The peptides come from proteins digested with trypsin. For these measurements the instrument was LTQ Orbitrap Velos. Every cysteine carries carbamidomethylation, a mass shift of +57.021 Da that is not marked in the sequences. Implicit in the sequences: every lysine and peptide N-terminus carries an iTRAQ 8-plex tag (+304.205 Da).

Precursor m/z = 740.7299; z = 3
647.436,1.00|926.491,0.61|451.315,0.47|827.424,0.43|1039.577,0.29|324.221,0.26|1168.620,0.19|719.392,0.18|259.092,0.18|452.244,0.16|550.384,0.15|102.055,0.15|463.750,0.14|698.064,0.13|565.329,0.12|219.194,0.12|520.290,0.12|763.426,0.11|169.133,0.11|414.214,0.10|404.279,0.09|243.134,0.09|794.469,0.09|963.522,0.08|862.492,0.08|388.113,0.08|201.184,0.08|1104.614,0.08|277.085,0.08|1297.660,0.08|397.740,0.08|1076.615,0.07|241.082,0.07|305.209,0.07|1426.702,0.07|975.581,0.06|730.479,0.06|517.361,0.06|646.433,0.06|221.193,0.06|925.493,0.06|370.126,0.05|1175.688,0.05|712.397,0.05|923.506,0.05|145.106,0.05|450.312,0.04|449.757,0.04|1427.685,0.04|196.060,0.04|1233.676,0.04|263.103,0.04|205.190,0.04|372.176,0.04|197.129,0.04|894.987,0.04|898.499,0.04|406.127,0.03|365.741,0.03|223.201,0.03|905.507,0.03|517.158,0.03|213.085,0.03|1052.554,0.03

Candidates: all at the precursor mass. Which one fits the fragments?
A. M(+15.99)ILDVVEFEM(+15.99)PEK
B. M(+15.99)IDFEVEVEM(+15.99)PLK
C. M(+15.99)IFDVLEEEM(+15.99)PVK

The peptide is M(+15.99)IFDVLEEEM(+15.99)PVK (C). The counts of b and y ions that match are 3 for A, 4 for B and 17 for C.

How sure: secure, 99%
Assignments: {"Imm-E": 102.055, "internal PV-CO": 169.133, "internal PV": 197.129, "internal EE-H2O": 241.082, "internal LE": 243.134, "internal EE": 259.092, "internal FD": 263.103, "internal EM(+15.99)": 277.085, "cleaved tag": 305.209, "y3^2+": 324.221, "y4-CH4SO^2+": 365.741, "internal LEE": 372.176, "internal EEM(+15.99)-H2O": 388.113, "y4^2+": 397.740, "internal EEM(+15.99)": 406.127, "y1": 451.315, "b1": 452.244, "y2": 550.384, "b2": 565.329, "y3": 647.436, "b3": 712.397, "precursor-CH4SO^3+": 719.392, "b4-CH4SO": 763.426, "y4": 794.469, "b4": 827.424, "b5-CH4SO": 862.492, "a5": 898.499, "y5-H2O": 905.507, "y5": 923.506, "b5": 926.491, "b6-CH4SO": 975.581, "b6": 1039.577, "y6": 1052.554, "b7-CH4SO": 1104.614, "b7": 1168.620, "b8": 1297.660, "b9": 1426.702}